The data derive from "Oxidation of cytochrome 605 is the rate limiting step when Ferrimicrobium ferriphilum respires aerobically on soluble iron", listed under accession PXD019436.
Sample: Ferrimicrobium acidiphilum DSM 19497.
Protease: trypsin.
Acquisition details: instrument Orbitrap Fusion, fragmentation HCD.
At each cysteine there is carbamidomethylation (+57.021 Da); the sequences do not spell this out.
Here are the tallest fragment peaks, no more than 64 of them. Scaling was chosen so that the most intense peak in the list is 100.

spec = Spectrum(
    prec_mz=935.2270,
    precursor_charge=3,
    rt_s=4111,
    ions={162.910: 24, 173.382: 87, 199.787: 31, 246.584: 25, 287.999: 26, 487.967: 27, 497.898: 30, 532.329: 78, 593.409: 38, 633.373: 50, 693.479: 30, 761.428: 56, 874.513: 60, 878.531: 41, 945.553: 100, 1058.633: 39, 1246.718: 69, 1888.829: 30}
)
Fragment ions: 532.33 [y4] | 633.37 [y5] | 761.43 [y6] | 874.51 [y7] | 945.55 [y8] | 1058.63 [y9] | 1246.72 [y11] | 593.41 [b6] | 878.53 [b9]
ID: VLPLVAVGEPIAAITISTLALQTPLFR
ID confidence: 0.90
Competing matches: n/a
Modified residues: none | Calculated monoisotopic mass: 2802.6623 Da | Precursor mass error: -1.1 ppm | Bonds covered: 9 of 26 | Source protein: EamA-like transporter family protein (FEAC_13720, A0A0D8FUB8)